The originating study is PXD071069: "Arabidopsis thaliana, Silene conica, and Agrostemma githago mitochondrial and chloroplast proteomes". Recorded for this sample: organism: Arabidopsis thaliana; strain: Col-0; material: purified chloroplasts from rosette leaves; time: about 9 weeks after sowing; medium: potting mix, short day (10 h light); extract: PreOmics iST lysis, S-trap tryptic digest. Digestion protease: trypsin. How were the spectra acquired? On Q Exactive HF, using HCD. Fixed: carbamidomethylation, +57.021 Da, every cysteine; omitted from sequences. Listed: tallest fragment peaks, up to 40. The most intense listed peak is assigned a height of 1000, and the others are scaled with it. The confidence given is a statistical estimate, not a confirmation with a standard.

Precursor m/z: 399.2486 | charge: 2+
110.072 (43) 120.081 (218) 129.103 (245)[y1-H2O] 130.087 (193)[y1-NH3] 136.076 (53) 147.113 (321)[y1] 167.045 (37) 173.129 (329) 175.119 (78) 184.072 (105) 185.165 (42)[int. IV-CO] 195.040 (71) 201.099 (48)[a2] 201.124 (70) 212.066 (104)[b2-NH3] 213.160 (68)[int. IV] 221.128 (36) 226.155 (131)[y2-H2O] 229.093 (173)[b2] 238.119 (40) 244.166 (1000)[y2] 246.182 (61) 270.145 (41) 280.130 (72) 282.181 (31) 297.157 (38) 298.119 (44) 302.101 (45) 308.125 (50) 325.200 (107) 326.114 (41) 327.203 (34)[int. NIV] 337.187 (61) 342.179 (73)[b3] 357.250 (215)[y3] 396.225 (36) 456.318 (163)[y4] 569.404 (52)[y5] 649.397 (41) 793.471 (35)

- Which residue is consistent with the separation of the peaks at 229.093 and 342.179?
  A residue mass of 113.084, that of leucine or isoleucine (L/I), matches the observed gap of 113.086.

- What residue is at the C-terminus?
  Lysine, symbol K.

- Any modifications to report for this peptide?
  No.

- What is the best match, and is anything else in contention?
  * NNIVIPK (prob. 99%)

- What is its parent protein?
  CTF2A (Q9ZSN8, Arabidopsis thaliana), residues 420 to 426 (not unique: other genes encoding it, 6).

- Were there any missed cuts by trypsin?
  None present.

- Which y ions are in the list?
  y1, y2, y3, y4 and y5.

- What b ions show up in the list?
  b2 and b3.